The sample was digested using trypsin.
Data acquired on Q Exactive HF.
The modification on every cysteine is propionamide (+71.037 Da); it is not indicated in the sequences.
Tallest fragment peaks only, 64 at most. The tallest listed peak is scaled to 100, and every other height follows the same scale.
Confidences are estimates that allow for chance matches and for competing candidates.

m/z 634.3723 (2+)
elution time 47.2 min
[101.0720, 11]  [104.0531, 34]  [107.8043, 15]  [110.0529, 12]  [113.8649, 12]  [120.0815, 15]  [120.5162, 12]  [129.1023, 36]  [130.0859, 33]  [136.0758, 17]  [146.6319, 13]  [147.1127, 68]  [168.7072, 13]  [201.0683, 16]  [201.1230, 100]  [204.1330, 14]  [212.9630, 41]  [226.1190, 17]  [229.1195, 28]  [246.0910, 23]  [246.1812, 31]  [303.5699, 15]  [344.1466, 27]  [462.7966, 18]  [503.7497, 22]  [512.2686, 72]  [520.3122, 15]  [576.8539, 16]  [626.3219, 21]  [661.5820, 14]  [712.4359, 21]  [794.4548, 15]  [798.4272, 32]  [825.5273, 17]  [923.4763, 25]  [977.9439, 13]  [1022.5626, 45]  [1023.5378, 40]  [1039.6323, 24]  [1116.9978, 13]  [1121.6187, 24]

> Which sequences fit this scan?
#1 DIDVIRPNVVK	99%

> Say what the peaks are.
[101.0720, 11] [unassigned]  [104.0531, 34] [unassigned]  [107.8043, 15] [unassigned]  [110.0529, 12] [unassigned]  [113.8649, 12] [unassigned]  [120.0815, 15] [unassigned]  [120.5162, 12] [unassigned]  [129.1023, 36] [y1-H2O]  [130.0859, 33] [y1-NH3]  [136.0758, 17] [unassigned]  [146.6319, 13] [unassigned]  [147.1127, 68] [y1]  [168.7072, 13] [unassigned]  [201.0683, 16] [unassigned]  [201.1230, 100] [a2]  [204.1330, 14] [unassigned]  [212.9630, 41] [unassigned]  [226.1190, 17] [unassigned]  [229.1195, 28] [b2]  [246.0910, 23] [unassigned]  [246.1812, 31] [y2]  [303.5699, 15] [unassigned]  [344.1466, 27] [b3]  [462.7966, 18] [y8²⁺]  [503.7497, 22] [unassigned]  [512.2686, 72] [unassigned]  [520.3122, 15] [y9²⁺]  [576.8539, 16] [y10²⁺]  [626.3219, 21] [unassigned]  [661.5820, 14] [unassigned]  [712.4359, 21] [y6]  [794.4548, 15] [unassigned]  [798.4272, 32] [unassigned]  [825.5273, 17] [y7]  [923.4763, 25] [b8]  [977.9439, 13] [unassigned]  [1022.5626, 45] [b9]  [1023.5378, 40] [unassigned]  [1039.6323, 24] [y9]  [1116.9978, 13] [unassigned]  [1121.6187, 24] [b10]

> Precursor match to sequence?
Error in ppm: +0.4 (calculated m/z 634.3721).

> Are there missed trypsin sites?
Missed sites: 0.

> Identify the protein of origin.
Small ribosomal subunit protein bS6m (MRPS6, P82931), residues 85 to 95.

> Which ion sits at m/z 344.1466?
m/z 344.1466 is b3: the first 3 residues (DID), charge 1+.